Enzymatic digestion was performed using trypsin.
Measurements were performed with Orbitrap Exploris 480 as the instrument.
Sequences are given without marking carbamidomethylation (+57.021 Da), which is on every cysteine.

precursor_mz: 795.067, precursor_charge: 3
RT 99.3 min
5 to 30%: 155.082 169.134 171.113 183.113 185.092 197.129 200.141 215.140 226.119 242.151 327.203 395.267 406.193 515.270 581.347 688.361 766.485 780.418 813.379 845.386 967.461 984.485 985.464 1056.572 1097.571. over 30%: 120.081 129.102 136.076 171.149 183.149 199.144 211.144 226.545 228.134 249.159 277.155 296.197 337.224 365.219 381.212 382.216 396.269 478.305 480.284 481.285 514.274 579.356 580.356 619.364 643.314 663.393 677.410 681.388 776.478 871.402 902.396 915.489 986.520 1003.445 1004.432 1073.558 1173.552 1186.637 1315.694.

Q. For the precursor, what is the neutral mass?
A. From (m/z − 1.00728) × 3 we get 2382.179 Da.

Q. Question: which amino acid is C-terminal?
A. R (arginine).

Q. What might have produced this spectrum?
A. LNVGDWDAIIIGLTGSDEPQGGR (0.99)

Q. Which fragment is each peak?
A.
* 200.141 = a2
* 228.134 = b2
* 327.203 = b3
* 514.274 = y5
* 643.314 = y6
* 845.386 = y8
* 871.402 = b8
* 902.396 = y9
* 967.461 = b9-NH3
* 984.485 = b9
* 1003.445 = y10
* 1097.571 = b10
* 1173.552 = y12